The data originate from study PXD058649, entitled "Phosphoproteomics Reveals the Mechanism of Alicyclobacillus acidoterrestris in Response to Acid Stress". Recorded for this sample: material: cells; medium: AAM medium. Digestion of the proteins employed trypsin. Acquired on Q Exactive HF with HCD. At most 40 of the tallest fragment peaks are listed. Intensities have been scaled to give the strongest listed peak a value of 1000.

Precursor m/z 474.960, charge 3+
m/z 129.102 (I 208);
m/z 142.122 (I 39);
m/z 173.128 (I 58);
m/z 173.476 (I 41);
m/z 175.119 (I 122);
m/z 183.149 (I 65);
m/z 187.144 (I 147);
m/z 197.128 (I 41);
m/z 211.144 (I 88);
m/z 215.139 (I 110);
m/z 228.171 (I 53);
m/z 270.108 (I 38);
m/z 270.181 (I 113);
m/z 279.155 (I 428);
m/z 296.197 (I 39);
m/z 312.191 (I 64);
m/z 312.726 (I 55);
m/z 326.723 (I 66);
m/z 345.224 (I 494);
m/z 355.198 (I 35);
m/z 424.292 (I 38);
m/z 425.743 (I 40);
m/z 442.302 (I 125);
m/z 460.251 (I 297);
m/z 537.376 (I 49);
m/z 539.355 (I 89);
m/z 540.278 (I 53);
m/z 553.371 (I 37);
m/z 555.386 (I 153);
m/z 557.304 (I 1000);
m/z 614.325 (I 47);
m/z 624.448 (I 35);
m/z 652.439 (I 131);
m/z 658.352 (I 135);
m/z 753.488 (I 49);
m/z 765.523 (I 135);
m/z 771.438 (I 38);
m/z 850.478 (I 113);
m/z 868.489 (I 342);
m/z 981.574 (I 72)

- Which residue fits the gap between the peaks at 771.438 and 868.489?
  Difference 97.051, in line with proline (P) (residue mass 97.053).

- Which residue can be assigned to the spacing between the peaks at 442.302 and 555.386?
  Gap 113.084: leucine or isoleucine (L/I), residue mass 113.084.

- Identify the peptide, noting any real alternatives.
  - ITVKLPLTPDGLR | 99%

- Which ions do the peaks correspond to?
  y1 175.119
LP-CO internal 183.149
a2 187.144
b2-H2O 197.128
LP internal 211.144
b2 215.139
VK internal 228.171
PDG internal 270.108
y5^2+ 279.155
b3-H2O 296.197
PLT internal 312.191
b6^2+ 326.723
y3 345.224
b4-H2O 424.292
y8-H2O^2+ 425.743
b4 442.302
y4 460.251
b5-H2O 537.376
y5-NH3 540.278
b5 555.386
y5 557.304
a6 624.448
b6 652.439
y6 658.352
b7 765.523
y7 771.438
y8-H2O 850.478
y8 868.489
y9 981.574

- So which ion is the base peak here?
  The ion at m/z 557.304 is y5, corresponding to the last 5 residues (PDGLR), charge 1+.